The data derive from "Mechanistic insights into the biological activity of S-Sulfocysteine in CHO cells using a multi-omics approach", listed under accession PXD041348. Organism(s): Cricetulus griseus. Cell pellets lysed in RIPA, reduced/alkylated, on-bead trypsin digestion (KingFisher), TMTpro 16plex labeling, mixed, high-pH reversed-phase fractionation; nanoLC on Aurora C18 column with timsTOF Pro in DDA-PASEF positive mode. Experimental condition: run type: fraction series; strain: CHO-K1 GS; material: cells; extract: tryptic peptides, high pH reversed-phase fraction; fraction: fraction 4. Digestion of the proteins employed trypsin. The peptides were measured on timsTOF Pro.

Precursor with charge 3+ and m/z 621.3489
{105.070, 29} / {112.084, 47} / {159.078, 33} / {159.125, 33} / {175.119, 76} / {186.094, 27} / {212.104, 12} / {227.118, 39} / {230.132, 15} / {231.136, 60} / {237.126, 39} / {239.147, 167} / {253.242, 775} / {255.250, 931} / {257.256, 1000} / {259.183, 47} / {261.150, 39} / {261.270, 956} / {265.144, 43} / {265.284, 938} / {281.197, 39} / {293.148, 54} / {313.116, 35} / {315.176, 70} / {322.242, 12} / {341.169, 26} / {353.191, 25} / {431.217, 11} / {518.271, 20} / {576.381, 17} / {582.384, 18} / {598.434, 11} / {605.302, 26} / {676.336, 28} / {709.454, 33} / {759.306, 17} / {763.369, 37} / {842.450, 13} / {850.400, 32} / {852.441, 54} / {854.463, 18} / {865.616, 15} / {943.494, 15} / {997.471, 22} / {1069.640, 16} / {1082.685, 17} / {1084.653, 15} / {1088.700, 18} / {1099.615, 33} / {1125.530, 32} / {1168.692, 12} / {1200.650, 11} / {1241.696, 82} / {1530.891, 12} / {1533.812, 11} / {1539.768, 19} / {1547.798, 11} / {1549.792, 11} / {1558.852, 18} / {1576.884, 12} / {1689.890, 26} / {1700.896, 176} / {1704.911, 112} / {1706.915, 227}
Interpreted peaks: 175.12 y1; 518.27 y4; 605.30 y5; 676.34 y6; 763.37 y7; 850.40 y8; 997.47 y9; 1125.53 y10; 1168.69 b5-H2O
Call: [TMTpro]-K[TMTpro]QFSSASSQQR (highly likely, 90%)
PTMs: a TMTpro tag on the N-terminus and a TMTpro tag on K1 | Precursor error: -2.9 ppm | Share of listed intensity explained: 4% | Cleavages seen: 8 of 10 | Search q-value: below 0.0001 | Order not shown by the fragments: S8-Q10